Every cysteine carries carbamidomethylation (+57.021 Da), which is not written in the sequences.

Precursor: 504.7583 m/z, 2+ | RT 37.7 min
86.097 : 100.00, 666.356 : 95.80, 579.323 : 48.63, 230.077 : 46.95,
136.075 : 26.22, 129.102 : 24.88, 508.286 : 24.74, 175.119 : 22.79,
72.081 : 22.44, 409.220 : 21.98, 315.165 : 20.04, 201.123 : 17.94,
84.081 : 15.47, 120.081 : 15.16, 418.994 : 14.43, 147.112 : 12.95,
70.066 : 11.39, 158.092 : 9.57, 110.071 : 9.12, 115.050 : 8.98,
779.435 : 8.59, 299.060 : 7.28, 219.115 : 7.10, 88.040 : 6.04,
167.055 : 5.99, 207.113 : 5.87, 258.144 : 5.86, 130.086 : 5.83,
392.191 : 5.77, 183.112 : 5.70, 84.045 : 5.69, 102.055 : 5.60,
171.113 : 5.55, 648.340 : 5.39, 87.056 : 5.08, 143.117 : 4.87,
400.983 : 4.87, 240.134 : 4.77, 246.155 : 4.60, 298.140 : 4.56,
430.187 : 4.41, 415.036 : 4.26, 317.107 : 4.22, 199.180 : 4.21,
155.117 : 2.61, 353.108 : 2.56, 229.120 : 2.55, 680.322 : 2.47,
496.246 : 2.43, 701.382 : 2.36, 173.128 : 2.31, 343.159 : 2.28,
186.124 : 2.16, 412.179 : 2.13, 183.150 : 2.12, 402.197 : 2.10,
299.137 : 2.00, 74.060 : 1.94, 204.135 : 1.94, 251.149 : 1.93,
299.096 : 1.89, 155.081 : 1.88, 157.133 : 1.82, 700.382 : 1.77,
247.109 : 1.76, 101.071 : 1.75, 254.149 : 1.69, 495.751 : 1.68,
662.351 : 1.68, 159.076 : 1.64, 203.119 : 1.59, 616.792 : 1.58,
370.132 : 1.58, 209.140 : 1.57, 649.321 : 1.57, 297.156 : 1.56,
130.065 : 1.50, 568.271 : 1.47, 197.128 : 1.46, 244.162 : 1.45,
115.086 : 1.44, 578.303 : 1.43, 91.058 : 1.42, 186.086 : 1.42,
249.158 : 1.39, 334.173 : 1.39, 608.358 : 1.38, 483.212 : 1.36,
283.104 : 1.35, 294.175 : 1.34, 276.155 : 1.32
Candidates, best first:
#1 GGDLSAVYAR (99%)
Chemical formula: C43H69N13O15
Precursor error: -1.5 ppm
Precursor neutral mass: 1007.502 Da
Fragment annotation:
  72.081 Imm-V
  86.097 Imm-L/I
  87.056 a2
  88.040 Imm-D
  115.050 b2
  136.075 Imm-Y
  143.117 internal-AV-CO
  158.092 y1-NH3
  159.076 internal-SA
  171.113 internal-AV
  173.128 internal-LS-CO
  175.119 y1
  183.112 internal-LS-H2O
  201.123 internal-LS
  229.120 internal-DL
  230.077 b3
  240.134 internal-SAV-H2O
  246.155 y2
  258.144 internal-SAV
  315.165 a4
  334.173 internal-AVY
  343.159 b4
  392.191 y3-NH3
  402.197 a5
  409.220 y3
  412.179 b5-H2O
  430.187 b5
  495.751 p-H2O^2+
  496.246 p-NH3^2+
  508.286 y4
  579.323 y5
  648.340 y6-H2O
  666.356 y6
  779.435 y7

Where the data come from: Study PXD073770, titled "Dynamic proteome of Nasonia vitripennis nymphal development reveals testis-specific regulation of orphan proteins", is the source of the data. Organism of origin: Nasonia vitripennis. Cleaved with trypsin. The experiment used Q Exactive HF as its mass spectrometer.